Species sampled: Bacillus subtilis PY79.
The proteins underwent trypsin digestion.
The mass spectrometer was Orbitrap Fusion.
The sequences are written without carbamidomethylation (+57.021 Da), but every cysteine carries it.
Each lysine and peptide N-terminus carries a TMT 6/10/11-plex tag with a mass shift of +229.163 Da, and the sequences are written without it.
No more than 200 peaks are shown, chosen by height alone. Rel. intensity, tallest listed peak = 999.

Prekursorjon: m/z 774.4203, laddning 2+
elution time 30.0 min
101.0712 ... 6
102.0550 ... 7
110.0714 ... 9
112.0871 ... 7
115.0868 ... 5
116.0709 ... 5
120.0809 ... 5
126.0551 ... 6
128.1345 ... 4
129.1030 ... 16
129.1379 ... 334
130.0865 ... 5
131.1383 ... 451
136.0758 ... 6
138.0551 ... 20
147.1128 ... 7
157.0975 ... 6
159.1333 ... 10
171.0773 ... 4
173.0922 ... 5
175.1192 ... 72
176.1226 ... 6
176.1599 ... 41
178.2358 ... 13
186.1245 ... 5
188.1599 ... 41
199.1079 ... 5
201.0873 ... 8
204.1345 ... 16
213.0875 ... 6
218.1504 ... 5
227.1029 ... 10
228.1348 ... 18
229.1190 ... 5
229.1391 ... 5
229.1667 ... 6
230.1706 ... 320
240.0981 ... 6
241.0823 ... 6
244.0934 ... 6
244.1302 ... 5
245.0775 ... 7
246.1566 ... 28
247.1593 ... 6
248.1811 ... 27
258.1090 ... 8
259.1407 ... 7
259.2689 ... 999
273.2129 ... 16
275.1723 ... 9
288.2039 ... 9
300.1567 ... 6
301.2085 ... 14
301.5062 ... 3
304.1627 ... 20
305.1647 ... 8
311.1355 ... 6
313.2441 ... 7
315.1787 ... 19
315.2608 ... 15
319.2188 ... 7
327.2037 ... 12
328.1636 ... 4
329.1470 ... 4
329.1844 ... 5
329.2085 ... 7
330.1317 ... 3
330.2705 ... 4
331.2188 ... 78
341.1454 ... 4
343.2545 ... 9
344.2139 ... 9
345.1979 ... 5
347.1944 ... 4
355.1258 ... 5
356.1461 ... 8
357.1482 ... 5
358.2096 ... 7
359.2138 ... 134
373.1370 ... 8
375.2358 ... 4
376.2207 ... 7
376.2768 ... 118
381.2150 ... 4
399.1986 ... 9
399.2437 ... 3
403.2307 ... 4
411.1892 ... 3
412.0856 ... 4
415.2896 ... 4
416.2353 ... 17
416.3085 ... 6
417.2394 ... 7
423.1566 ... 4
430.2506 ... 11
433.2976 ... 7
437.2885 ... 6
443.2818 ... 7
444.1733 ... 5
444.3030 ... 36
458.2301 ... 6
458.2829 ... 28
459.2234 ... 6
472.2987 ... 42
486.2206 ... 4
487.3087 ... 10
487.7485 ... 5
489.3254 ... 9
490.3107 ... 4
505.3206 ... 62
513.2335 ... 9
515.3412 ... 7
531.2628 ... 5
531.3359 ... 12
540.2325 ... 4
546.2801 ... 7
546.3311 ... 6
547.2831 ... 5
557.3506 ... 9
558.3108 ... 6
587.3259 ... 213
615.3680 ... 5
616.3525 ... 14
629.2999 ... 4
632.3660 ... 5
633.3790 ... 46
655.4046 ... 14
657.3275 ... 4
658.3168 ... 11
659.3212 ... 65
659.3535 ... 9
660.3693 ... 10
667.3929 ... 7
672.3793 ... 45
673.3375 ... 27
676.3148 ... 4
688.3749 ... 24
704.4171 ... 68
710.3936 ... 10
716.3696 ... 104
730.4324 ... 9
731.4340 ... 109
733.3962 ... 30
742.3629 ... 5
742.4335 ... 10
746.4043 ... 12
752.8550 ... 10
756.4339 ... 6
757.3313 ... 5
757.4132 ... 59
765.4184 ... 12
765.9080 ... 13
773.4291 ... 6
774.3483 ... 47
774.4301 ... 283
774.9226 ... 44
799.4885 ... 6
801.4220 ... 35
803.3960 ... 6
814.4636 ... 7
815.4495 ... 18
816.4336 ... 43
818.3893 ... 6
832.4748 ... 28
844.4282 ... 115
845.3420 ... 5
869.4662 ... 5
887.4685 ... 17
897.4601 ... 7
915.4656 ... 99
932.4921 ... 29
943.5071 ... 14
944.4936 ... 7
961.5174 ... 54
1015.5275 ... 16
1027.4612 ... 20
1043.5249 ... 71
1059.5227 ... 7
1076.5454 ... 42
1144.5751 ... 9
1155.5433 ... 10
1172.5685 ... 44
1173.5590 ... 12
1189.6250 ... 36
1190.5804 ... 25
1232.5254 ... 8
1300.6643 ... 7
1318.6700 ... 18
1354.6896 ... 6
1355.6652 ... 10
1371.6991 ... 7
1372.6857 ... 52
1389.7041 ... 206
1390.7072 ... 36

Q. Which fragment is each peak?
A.
- 376.2768: y1 +K
- 505.3206: y2 +E
- 633.3790: y3 +Q
- 704.4171: y4 +A
- 832.4748: y5 +Q
- 961.5174: y6 +E
- 1076.5454: y7 +D
- 1189.6250: y8 +L
- 359.2138: b1 +E
- 472.2987: b2 +L
- 587.3259: b3 +D
- 716.3696: b4 +E
- 844.4282: b5 +Q
- 915.4656: b6 +A
- 1043.5249: b7 +Q
- 1172.5685: b8 +E
- 487.3087: y2-H2O
- 615.3680: y3-H2O
- 616.3525: y3-NH3
- 814.4636: y5-H2O
- 815.4495: y5-NH3
- 943.5071: y6-H2O
- 944.4936: y6-NH3
- 1059.5227: y7-NH3
- 897.4601: b6-H2O
- 1155.5433: b8-NH3
- 331.2188: a1
- 444.3030: a2
- 688.3749: a4
- 816.4336: a5
- 887.4685: a6
- 1015.5275: a7
- 1144.5751: a8
- 765.4184: p-H2O++
- 765.9080: p-NH3++
- 311.1355: int(EQA-H2O)
- 328.1636: int(QAQ)
- 329.1470: int(EQA)
- 355.1258: int(DEQ-H2O)
- 373.1370: int(DEQ)
- 444.1733: int(DEQA)
- 486.2206: int(LDEQ)
- 101.0712: immonium Q
- 102.0550: immonium E
- 230.1706: cleaved tag
- 128.1345: reporter ion
- 129.1379: reporter ion
- 131.1383: reporter ion

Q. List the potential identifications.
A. ELDEQAQEK
Reliability: high, 99%
Not ruled out: n/a

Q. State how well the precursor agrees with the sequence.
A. A theoretical m/z of 774.4195 puts the error at +1.0 ppm.

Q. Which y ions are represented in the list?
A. y1, y2, y3, y4, y5, y6, y7 and y8.

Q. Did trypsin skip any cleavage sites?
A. It has none.